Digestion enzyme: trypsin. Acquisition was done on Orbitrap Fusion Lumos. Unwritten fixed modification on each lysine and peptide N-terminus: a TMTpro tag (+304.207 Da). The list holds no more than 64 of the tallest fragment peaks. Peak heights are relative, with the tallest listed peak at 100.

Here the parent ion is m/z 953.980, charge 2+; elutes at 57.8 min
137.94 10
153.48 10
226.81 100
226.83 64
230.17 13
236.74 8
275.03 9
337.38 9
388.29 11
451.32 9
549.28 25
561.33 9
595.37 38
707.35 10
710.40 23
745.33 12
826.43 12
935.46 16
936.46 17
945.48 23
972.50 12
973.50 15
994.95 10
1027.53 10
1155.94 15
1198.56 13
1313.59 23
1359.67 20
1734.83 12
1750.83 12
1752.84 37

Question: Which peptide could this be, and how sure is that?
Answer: EDGTIDFDDGSK [0.99]

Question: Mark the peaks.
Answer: y1 at 451.32; b2 at 549.28; y3 at 595.37; b4 at 707.35; y4 at 710.40; b6 at 935.46; b6 isotope at 936.46; parent-NH3++ at 945.48; y6 at 972.50